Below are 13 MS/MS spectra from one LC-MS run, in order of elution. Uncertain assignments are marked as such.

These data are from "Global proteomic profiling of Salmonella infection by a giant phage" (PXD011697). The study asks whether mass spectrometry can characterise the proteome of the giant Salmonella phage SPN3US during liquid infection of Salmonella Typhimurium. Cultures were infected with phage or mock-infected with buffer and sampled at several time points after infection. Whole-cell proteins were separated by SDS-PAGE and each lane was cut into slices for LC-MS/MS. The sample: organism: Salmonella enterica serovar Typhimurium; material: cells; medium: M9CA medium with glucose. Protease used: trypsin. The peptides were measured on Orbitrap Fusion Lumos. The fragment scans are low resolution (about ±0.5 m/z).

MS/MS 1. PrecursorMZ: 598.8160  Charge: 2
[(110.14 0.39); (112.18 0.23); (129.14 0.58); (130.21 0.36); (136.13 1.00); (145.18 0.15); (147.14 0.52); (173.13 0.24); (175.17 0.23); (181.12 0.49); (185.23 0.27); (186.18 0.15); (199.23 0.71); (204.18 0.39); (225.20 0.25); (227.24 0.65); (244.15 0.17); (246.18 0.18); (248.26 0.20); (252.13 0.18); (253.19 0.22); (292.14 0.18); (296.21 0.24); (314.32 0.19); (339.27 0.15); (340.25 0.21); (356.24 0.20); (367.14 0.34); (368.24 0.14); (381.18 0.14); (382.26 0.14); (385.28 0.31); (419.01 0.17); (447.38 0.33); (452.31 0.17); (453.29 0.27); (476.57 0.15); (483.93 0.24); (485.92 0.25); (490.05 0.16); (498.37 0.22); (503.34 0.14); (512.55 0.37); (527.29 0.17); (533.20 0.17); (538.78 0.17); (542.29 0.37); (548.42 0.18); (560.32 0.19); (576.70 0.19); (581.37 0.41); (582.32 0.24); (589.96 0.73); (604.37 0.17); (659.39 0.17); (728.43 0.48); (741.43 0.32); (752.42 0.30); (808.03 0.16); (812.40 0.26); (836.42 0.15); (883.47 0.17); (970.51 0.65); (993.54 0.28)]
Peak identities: no assignments
Assignment: unidentified
Neutral mass: 1195.617 Da

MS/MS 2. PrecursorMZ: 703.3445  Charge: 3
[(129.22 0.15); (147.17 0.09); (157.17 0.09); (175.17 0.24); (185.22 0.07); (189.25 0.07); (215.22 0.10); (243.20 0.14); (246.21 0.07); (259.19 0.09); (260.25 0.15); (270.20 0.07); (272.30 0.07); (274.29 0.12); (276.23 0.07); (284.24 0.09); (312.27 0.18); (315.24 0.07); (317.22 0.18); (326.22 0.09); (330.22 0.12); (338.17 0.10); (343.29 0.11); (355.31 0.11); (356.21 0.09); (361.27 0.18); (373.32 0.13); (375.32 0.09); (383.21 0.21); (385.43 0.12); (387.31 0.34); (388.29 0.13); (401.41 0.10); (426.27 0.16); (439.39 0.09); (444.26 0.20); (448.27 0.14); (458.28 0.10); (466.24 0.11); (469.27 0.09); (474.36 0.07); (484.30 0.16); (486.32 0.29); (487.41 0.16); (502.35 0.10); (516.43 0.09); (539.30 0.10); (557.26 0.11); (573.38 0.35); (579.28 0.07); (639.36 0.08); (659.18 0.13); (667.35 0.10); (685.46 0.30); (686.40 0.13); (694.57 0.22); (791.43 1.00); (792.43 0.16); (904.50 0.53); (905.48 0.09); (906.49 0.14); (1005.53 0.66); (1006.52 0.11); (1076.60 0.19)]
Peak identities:
y1-H2O: 129.22
y1: 147.17
b3: 274.29
y3: 317.22
b4: 373.32
b5-H2O: 426.27
b5: 444.26
y5-NH3: 458.28
b6-H2O: 557.26
Assignment: AAMVAMEVWTTETPGGTGAVK isolated at M+1
Confidence: 85%
Calculated monoisotopic mass: 2106.0126 Da
Neutral mass: 2107.012 Da (M+1 peak)

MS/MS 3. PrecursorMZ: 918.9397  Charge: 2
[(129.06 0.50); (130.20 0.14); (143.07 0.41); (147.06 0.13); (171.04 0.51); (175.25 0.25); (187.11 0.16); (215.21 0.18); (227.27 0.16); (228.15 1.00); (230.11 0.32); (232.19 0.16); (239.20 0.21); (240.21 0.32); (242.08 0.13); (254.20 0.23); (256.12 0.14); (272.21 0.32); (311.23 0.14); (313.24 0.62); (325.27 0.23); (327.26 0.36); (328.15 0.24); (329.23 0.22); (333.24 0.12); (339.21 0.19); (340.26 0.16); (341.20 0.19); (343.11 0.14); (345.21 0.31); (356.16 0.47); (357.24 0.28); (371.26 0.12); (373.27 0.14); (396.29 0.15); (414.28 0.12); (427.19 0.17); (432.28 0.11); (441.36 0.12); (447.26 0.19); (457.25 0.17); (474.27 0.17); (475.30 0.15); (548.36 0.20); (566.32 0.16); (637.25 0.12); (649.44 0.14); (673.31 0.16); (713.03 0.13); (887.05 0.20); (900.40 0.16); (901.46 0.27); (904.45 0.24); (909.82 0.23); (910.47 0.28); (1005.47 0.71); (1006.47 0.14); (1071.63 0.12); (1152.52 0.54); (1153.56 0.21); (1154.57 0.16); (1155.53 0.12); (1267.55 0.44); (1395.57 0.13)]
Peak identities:
a2: 143.07
b2: 171.04
y1: 175.25
y2-NH3: 215.21
b3: 228.15
y2: 232.19
a4: 313.24
y3: 333.24
b4: 341.20
a5: 414.28
y4: 447.26
y5: 548.36
y6: 649.44
y9: 904.45
parent-H2O(2+): 909.82
y10: 1005.47
y10 isotope: 1006.47
y11: 1152.52
y11 isotope: 1153.56
y12: 1267.55
y13: 1395.57
Assignment: VAGITQDFTD[Dehydrated]GTTTNTGR
Confidence: 50%
Not ruled out: VAGITQDFTDGT[Dehydrated]TTNTGR (30%)
Too few site-determining ions to place the modification firmly.
Neutral mass: 1835.865 Da

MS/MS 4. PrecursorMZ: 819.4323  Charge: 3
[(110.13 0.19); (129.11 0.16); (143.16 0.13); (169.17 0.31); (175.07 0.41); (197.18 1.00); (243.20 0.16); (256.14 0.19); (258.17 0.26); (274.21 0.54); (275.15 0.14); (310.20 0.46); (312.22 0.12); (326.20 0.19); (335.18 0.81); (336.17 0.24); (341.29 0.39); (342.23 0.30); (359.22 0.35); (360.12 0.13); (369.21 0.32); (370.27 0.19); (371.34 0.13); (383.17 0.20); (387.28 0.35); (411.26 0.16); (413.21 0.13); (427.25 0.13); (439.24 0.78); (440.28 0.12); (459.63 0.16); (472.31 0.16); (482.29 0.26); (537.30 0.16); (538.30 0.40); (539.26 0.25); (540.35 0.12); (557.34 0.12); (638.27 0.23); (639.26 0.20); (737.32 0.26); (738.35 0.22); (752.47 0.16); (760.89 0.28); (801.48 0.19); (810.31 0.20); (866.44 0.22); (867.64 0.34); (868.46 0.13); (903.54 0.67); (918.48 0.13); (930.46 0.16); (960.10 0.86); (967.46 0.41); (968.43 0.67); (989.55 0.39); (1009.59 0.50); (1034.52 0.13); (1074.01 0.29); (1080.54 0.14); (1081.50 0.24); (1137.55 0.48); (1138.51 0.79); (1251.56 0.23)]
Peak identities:
imm H: 110.13
a2: 169.17
y1: 175.07
b2: 197.18
b3: 310.20
y2: 312.22
b6(2+): 326.20
y3: 383.17
b4: 439.24
b4 isotope: 440.28
y4: 482.29
b5: 538.30
y13(2+) or b14-H2O(2+): 760.89
y15(2+): 867.64
y16(2+): 903.54
y8: 918.48
y17(2+): 960.10
y9: 989.55
y18(2+): 1009.59
y19(2+): 1074.01
Assignment: [Delta:H(2)C(2)]-LGIEVIAVDRYPDAPAMHVAHR
Confidence: 90%
Calculated monoisotopic mass: 2455.2794 Da
Neutral mass: 2455.275 Da

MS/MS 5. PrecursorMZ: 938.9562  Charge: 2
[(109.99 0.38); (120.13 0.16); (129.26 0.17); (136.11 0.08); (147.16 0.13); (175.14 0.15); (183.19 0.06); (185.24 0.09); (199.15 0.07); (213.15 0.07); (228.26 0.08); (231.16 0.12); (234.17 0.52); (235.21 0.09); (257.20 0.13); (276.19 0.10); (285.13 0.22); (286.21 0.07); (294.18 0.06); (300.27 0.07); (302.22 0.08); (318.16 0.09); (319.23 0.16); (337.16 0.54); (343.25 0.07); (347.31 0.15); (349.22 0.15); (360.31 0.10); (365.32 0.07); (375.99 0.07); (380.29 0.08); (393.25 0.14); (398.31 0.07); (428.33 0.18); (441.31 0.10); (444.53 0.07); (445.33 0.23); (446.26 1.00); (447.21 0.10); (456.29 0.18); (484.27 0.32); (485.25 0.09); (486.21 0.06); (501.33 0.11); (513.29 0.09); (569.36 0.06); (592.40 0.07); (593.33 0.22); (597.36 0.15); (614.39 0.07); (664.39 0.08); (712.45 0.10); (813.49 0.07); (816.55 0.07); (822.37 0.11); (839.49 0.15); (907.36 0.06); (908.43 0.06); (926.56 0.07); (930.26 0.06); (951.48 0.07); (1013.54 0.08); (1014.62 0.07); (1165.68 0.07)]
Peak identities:
imm H: 109.99
imm F: 120.13
y1: 147.16
b2-NH3: 183.19
y2: 234.17
b3-H2O: 319.23
b3: 337.16
y3: 349.22
y4-H2O: 428.33
y4: 446.26
y4 isotope: 447.21
a4: 456.29
b4: 484.27
b4 isotope: 485.25
a5: 569.36
y5: 593.33
b5: 597.36
y6: 664.39
b6: 712.45
b7: 813.49
y8: 822.37
y15(2+): 839.49
b8-H2O: 908.43
b8: 926.56
y9: 951.48
y11: 1165.68
Assignment: AQHFIDTLEGTAFPN[Deamidated]SK
Confidence: 98%
Calculated monoisotopic mass: 1875.9003 Da
Neutral mass: 1875.898 Da

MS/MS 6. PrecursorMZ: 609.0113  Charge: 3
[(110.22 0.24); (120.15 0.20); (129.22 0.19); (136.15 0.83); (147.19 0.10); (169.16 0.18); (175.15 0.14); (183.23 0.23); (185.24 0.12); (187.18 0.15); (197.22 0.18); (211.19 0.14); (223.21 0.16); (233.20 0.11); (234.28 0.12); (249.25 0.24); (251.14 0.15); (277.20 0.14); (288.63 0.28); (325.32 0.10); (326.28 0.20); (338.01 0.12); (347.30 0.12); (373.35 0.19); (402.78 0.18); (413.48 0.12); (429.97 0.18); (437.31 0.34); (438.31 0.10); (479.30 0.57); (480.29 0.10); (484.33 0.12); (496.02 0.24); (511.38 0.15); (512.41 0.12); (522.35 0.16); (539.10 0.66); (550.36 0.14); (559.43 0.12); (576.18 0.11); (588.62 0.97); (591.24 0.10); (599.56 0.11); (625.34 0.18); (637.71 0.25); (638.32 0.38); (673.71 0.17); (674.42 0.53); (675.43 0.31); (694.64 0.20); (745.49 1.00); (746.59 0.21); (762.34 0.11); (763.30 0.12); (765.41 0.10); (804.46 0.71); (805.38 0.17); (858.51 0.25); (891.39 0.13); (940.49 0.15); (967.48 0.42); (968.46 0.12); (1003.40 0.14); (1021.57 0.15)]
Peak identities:
imm Y: 136.15
y1: 147.19
a2: 223.21
b2-H2O: 233.20
y2: 234.28
b2: 251.14
y7(2+): 373.35
b7(2+): 402.78
y8(2+): 429.97
b4: 479.30
b4 isotope: 480.29
b8(2+): 484.33
y9(2+): 511.38
y11(2+): 625.34
y6: 674.42
y7: 745.49
y7 isotope: 746.59
b7: 804.46
b7 isotope: 805.38
y8: 858.51
b8: 967.48
b8 isotope: 968.46
y9: 1021.57
Assignment: HIEVPVEYIAGK[Carbamidomethyl]VVSK
Confidence: 70%
Neutral mass: 1824.012 Da

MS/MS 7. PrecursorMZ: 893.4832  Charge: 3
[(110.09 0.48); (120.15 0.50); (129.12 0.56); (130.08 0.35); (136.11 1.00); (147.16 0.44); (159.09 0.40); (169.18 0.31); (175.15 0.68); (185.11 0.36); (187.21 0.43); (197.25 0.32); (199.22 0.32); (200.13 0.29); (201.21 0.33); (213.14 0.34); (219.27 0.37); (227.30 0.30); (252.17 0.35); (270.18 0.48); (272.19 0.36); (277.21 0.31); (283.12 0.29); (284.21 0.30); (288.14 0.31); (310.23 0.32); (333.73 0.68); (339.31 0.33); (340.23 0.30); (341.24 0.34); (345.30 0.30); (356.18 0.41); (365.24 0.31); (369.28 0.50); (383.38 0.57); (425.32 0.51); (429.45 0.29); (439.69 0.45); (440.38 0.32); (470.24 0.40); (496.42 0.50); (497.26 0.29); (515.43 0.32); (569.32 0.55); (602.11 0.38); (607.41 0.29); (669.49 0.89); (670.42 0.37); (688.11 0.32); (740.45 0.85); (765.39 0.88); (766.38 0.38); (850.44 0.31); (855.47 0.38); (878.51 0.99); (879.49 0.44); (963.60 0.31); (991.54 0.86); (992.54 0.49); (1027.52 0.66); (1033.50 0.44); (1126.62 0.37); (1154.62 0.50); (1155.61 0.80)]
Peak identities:
a1: 129.12
imm Y: 136.11
y1: 175.15
b3(2+): 185.11
b2: 272.19
b6(2+): 333.73
a3: 341.24
b3 or y3-H2O: 369.28
b7(2+): 383.38
b9(2+): 496.42
y4: 515.43
b5: 569.32
y6: 669.49
y6 isotope: 670.42
y7: 740.45
b7: 765.39
b7 isotope: 766.38
y8: 855.47
b8: 878.51
b8 isotope: 879.49
b9: 991.54
b9 isotope: 992.54
y10: 1027.52
b10: 1154.62
y11: 1155.61
Assignment: RDPSLPVIIYPTAVQGDDAPGQIVR isolated at M+1
Confidence: 99%
Calculated monoisotopic mass: 2676.4235 Da
Neutral mass: 2677.428 Da (M+1 peak)

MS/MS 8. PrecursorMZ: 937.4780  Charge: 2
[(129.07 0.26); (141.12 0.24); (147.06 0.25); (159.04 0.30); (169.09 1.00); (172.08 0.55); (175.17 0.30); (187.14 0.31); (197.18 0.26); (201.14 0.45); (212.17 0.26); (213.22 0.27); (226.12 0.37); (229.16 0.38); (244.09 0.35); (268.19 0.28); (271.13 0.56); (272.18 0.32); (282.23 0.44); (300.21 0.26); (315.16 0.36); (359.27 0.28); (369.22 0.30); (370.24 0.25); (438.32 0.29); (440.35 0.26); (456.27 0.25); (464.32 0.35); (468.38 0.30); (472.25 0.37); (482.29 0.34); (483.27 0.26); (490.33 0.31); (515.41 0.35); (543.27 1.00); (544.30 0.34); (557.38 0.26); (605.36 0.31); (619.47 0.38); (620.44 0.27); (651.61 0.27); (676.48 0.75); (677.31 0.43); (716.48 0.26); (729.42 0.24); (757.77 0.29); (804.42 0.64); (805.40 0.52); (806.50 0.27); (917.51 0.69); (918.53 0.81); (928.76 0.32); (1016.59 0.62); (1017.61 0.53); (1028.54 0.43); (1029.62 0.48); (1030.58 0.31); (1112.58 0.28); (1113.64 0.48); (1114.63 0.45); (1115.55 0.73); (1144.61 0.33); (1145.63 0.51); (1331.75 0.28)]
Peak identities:
imm W: 159.04
y1: 175.17
a2: 201.14
b2: 229.16
b4: 472.25
y4: 490.33
b5: 543.27
b5 isotope: 544.30
y5: 605.36
y6: 676.48
y6 isotope: 677.31
b6: 729.42
y7: 804.42
y8: 917.51
y9: 1016.59
y10: 1144.61
Assignment: DIENAWQVLQADTTLR isolated at M+1
Confidence: 99%
Calculated monoisotopic mass: 1871.9377 Da
Neutral mass: 1872.941 Da (M+1 peak)

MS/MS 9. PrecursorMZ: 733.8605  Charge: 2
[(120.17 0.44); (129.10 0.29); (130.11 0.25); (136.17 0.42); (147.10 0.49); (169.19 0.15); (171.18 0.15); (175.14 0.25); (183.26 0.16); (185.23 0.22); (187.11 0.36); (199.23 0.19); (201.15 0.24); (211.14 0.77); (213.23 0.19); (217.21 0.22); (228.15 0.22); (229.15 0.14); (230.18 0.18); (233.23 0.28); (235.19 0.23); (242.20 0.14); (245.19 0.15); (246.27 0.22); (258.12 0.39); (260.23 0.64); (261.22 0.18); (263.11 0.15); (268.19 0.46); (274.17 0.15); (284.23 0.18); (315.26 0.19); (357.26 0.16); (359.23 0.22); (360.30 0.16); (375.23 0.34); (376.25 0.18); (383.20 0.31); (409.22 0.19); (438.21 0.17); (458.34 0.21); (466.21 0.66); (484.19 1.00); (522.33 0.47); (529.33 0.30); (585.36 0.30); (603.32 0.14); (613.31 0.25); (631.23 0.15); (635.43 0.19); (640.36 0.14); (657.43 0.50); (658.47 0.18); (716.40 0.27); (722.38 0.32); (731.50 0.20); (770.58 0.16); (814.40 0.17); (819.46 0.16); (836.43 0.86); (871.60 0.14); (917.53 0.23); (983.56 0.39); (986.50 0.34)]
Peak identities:
imm F: 120.17
y1-H2O: 129.10
y1: 147.10
b2: 211.14
y2-H2O: 242.20
y2: 260.23
b3: 268.19
y3-H2O: 357.26
y3: 375.23
b4: 383.20
b5-H2O: 466.21
b5: 484.19
y4: 522.33
a6: 603.32
b6-H2O: 613.31
b6: 631.23
y5: 635.43
y6: 722.38
b8-H2O: 814.40
y7-NH3: 819.46
y7: 836.43
y8: 983.56
Assignment: IN[Ammonia-loss]GDTFNSIFDIK
Confidence: 65%
Neutral mass: 1465.706 Da

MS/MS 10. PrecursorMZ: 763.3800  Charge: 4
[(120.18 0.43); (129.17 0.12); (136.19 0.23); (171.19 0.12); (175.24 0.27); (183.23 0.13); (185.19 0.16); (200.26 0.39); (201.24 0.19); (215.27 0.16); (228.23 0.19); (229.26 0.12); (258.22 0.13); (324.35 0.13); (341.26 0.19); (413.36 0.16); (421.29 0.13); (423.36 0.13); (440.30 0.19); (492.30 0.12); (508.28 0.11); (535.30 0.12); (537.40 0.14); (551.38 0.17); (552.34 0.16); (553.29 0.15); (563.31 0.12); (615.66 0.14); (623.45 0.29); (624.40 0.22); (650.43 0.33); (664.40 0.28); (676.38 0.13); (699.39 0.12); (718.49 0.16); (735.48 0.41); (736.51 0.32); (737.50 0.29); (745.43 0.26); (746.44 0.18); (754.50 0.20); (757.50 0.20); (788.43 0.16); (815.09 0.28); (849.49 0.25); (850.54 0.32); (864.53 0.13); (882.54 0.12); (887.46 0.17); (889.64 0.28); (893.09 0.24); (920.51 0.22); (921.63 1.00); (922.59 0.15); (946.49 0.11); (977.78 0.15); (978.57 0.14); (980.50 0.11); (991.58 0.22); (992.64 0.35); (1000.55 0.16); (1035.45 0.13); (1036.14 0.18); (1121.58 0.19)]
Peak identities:
imm F: 120.18
imm Y: 136.19
y1: 175.24
a2: 200.26
b2: 228.23
b6: 664.40
b7: 735.48
y12(2+): 757.50
y13(2+): 815.09
y14(2+) or b8-H2O: 864.53
b8: 882.54
y15(2+): 893.09
y16(2+): 921.63
y7: 980.50
Assignment: NLTDYGAFVDLGGVDGLLHITDM[Oxidation]AWK[Carbamidomethyl]R
Confidence: 70%
Neutral mass: 3049.491 Da

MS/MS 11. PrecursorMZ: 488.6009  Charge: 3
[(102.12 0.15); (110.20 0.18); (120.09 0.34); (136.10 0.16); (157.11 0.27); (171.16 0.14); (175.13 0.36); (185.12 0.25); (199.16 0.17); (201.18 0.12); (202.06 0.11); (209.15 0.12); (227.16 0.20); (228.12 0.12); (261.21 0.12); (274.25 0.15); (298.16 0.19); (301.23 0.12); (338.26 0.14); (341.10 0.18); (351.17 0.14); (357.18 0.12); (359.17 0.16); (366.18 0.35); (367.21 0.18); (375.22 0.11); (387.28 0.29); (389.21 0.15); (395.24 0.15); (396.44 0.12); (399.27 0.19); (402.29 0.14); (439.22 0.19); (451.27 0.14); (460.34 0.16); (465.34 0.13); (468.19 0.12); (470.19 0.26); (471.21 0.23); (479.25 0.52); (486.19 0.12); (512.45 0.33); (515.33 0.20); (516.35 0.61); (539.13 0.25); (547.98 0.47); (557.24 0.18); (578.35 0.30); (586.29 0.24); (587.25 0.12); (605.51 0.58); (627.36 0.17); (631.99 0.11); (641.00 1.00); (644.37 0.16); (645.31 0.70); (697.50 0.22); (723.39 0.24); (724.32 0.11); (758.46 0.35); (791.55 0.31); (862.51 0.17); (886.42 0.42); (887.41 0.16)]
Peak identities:
imm F: 120.09
y1-H2O: 157.11
y1: 175.13
y2: 274.25
a2: 338.26
b2: 366.18
y3: 387.28
a3: 451.27
b3: 479.25
y4: 516.35
b4: 578.35
b10(2+) or y5: 645.31
y6: 758.46
y7: 886.42
y7 isotope: 887.41
Assignment: W[Dioxidation]FLVQIEELVR
Confidence: 90%
Calculated monoisotopic mass: 1462.7820 Da
Neutral mass: 1462.781 Da

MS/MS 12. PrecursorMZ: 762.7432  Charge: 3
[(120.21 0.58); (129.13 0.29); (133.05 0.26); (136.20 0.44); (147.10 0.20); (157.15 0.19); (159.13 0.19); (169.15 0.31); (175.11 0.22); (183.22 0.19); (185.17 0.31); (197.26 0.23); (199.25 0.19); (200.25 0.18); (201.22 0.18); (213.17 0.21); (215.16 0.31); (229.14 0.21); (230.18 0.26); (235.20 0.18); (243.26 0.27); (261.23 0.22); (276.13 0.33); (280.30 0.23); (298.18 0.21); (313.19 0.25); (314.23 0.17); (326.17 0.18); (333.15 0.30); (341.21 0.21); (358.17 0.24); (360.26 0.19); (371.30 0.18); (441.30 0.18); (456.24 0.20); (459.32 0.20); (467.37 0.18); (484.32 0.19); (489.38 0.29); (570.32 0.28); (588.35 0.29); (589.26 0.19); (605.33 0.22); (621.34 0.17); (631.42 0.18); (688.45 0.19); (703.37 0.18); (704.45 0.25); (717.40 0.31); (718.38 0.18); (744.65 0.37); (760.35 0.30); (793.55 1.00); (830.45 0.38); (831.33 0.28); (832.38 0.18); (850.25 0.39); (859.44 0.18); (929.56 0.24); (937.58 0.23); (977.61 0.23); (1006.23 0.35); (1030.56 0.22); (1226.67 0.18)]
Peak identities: no assignments
Assignment: no confident match
Neutral mass: 2285.208 Da

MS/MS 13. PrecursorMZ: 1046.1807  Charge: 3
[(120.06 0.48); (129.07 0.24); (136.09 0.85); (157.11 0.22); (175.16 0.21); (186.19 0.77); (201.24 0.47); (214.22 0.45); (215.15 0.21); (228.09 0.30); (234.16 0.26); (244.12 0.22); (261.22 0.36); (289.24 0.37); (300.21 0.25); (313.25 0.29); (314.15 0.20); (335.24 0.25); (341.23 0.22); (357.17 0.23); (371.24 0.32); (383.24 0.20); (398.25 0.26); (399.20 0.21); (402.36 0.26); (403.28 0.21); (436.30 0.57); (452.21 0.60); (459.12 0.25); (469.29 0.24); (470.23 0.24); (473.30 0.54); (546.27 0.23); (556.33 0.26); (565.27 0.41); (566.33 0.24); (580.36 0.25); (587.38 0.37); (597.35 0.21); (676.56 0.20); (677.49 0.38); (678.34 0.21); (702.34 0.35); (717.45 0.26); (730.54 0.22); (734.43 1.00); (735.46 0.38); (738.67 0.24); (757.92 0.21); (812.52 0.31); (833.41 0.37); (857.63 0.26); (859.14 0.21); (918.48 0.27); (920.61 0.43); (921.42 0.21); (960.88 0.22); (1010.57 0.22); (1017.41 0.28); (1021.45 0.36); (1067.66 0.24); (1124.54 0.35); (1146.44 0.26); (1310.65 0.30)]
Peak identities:
y1-H2O or b3(2+): 157.11
y1: 175.16
a2: 186.19
b2: 214.22
y2: 289.24
b3: 313.25
y3: 402.36
b6-NH3: 580.36
y6: 587.38
b6: 597.35
y19(3+): 676.56
y7: 702.34
b14(2+): 717.45
y9: 918.48
y10: 1017.41
Assignment: NVVGNLILSAEHQ[Deamidated]GGNIC[Carbamidomethyl]IEVTDDGAGLNR
Confidence: 30%
Not ruled out: NVVGNLILSAEHQGGN[Deamidated]IC[Carbamidomethyl]IEVTDDGAGLNR (30%); N[Deamidated]VVGNLILSAEHQGGNIC[Carbamidomethyl]IEVTDDGAGLNR (10%); NVVGN[Deamidated]LILSAEHQGGNIC[Carbamidomethyl]IEVTDDGAGLNR (5%)
Too few site-determining ions to place the modification firmly.
Neutral mass: 3135.520 Da